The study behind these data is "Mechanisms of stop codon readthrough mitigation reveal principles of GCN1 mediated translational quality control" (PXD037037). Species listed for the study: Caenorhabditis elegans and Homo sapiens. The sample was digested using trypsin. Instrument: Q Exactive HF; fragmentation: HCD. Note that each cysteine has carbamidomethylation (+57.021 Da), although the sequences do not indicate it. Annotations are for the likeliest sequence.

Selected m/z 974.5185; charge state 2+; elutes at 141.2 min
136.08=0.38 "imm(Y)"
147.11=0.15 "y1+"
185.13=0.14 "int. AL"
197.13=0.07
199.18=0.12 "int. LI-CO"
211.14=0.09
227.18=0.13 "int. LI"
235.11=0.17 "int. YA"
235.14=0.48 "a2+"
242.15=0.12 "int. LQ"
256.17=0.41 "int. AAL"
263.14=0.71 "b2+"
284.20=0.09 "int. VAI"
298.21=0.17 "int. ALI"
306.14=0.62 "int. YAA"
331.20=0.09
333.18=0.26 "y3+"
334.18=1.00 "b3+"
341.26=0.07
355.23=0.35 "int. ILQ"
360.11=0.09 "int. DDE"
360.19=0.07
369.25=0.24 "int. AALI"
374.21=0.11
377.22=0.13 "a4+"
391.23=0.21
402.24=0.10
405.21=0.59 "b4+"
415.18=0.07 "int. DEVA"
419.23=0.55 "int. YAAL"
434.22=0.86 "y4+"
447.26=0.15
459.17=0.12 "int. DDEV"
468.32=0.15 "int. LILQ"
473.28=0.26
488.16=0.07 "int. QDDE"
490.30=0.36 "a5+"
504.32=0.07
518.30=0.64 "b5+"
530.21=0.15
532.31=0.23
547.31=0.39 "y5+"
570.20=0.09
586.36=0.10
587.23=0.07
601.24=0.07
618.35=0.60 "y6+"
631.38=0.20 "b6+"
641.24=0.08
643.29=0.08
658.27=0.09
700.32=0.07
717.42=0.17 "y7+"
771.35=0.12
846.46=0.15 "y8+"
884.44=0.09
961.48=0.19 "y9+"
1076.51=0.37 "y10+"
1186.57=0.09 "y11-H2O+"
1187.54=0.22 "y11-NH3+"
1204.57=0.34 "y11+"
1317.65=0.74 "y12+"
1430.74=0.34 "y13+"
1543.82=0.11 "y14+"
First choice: VYAALILQDDEVAITGEK (confidence 0.99)
Modified residues: none; Precursor error: +1.2 ppm; Bonds covered: 15 of 17; Source protein: Large ribosomal subunit protein P1 (rplp-1, P91913); Protein positions: 10-27; Measured neutral mass: 1947.022 Da; Specificity: one end was not made by the enzyme; Stretches of unproven order: V1-Y2, G16-E17